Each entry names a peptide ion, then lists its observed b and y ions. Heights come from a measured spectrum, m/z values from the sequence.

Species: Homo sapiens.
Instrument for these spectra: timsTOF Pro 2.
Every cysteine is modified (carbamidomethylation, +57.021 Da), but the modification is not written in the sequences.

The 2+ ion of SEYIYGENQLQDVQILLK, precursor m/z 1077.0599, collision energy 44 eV
380.145,100 "b3"
486.365,55 "y4"
493.229,35 "b4"
713.314,36 "b6"
956.578,73 "y8"
1069.662,45 "y9"

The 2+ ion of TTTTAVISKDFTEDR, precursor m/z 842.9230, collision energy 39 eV
419.188,13 "y3"
476.235,13 "b5"
575.304,58 "b6"
667.305,71 "y5"
688.388,100 "b7"
775.420,84 "b8"
782.332,27 "y6"
910.427,29 "y7"
997.458,55 "y8"
1018.542,39 "b10"
1110.543,68 "y9"
1209.611,68 "y10"
1280.648,77 "y11"

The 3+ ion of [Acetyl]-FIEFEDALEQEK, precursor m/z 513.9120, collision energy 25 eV
404.214,64 "y3"
533.257,91 "y4"
554.761,52 "y9 2+"
619.283,100 "y10 2+"
675.825,83 "y11 2+"

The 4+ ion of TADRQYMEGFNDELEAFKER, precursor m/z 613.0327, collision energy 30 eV
288.119,37 "b3"
368.175,58 "b6 2+"
432.257,35 "y3"
444.220,23 "b4"
498.216,47 "b8 2+"
511.269,36 "y8 2+"
526.727,15 "b9 2+"
568.783,39 "y9 2+"
572.279,45 "b5"
579.325,24 "y4"
625.804,100 "y10 2+"
650.362,51 "y5"
657.283,18 "b11 2+"
699.338,46 "y11 2+"
727.849,46 "y12 2+"
735.342,29 "b6"
779.317,23 "b13 2+"
779.405,66 "y6"
792.370,86 "y13 2+"
857.891,26 "y14 2+"
866.383,48 "b7"
892.489,51 "y7"
939.422,48 "y15 2+"
995.425,60 "b8"
1009.433,26 "b17 2+"
1021.531,28 "y8"
1052.447,41 "b9"
1136.558,13 "y9"
1199.515,17 "b10"
1250.601,6 "y10"
1454.691,10 "y12"

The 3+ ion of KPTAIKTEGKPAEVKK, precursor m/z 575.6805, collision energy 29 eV
327.203,59 "b3"
374.276,19 "y3"
527.816,42 "b10 2+"
543.811,41 "y10 2+"
576.343,100 "b11 2+"
607.859,40 "y11 2+"
639.419,17 "b6"
664.401,28 "y12 2+"
671.409,47 "y6"
676.383,51 "b13 2+"
725.917,42 "b14 2+"
750.443,67 "y14 2+"
798.970,62 "y15 2+"
799.504,7 "y7"
856.525,28 "y8"
985.568,33 "y9"

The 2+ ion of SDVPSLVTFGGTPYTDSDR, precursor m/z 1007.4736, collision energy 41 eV
486.219,49 "b5"
593.253,65 "y5"
599.304,84 "b6"
698.372,90 "b7"
799.420,92 "b8"
853.369,98 "y7"
946.488,100 "b9"
1003.509,96 "b10"
1011.438,51 "y9"
1068.459,86 "y10"
1316.575,20 "y12"
1415.644,61 "y13"
1421.695,49 "b14"

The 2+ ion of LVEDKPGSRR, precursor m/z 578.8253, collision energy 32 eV
213.160,100 "b2"
572.326,94 "y5"
585.324,52 "b5"
700.421,56 "y6"
815.448,13 "y7"
944.491,50 "y8"

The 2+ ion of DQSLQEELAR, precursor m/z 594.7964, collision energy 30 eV
244.093,27 "b2"
246.156,20 "y2"
331.125,20 "b3"
359.240,10 "y3"
444.209,9 "b4"
488.283,23 "y4"
617.325,45 "y5"
701.310,24 "b6"
745.384,49 "y6"
858.468,29 "y7"
943.437,17 "b8"
945.500,100 "y8"
1073.559,14 "y9"

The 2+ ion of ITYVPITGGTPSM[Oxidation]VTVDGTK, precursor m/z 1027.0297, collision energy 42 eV
378.202,83 "b3"
420.209,48 "y4"
477.271,100 "b4"
574.324,30 "b5"
620.325,28 "y6"
687.408,43 "b6"
788.455,30 "b7"
845.477,57 "b8"
866.429,24 "y8"
902.498,39 "b9"
1003.546,39 "b10"
1050.514,60 "y10"
1208.583,33 "y12"
1265.604,16 "y13"
1433.734,14 "b14"
1576.789,30 "y16"

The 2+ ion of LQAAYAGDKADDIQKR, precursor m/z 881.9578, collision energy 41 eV
242.150,97 "b2"
303.214,100 "y2"
384.224,69 "b4"
431.272,82 "y3"
544.357,64 "y4"
547.287,29 "b5"
618.325,59 "b6"
659.383,76 "y5"
774.410,28 "y6"
845.448,13 "y7"
973.543,58 "y8"
1088.569,44 "y9"
1104.532,27 "b11"
1145.591,91 "y10"
1379.691,29 "y12"
1450.729,55 "y13"

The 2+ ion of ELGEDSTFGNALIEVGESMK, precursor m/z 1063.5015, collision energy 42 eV
365.185,51 "y3"
551.249,42 "y5"
631.257,74 "b6"
650.318,77 "y6"
732.305,48 "b7"
779.360,100 "y7"
879.373,41 "b8"
892.444,63 "y8"
936.395,12 "b9"
1121.475,12 "b11"
1234.559,56 "b12"
1247.630,35 "y12"
1495.746,42 "y14"
1575.754,42 "b15"

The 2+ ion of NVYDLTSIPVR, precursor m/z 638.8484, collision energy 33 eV
214.119,25 "b2"
371.240,35 "y3"
377.182,26 "b3"
484.324,9 "y4"
492.209,13 "b4"
571.356,26 "y5"
605.293,31 "b5"
672.404,74 "y6"
706.341,39 "b6"
785.488,49 "y7"
900.515,62 "y8"
906.457,33 "b8"
1063.578,100 "y9"